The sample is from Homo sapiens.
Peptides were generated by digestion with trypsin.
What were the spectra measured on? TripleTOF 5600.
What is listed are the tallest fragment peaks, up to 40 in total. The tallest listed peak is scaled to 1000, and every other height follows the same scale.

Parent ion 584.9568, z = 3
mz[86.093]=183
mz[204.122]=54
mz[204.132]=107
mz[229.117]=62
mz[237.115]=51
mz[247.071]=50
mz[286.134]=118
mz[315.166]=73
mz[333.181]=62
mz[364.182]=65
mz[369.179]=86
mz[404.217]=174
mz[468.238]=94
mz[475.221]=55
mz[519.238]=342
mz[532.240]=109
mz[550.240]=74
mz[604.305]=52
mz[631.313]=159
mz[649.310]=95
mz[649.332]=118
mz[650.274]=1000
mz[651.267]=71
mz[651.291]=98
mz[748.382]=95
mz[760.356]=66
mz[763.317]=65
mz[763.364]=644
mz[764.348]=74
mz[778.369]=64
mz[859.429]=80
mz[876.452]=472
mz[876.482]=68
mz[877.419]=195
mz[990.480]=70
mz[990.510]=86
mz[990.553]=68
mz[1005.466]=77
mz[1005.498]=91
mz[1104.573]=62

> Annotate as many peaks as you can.
mz,ion
204.132,y2
333.181,y3
404.217,y4
519.238,y5
650.274,y6
763.364,y7
876.452,y8
1005.498,y9
1104.573,y10
286.134,b3
649.310,b6
748.382,b7
877.419,b8
990.510,b9
315.166,y3-H2O
468.238,b5-H2O
631.313,b6-H2O
859.429,b8-H2O
229.117,EV internal
364.182,VTY internal

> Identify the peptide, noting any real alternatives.
1) VGEVTYVELLMDAEGK | high

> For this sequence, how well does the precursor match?
Error -9.4 ppm vs. calculated m/z 584.9623.

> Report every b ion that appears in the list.
b3, b6, b7, b8 and b9.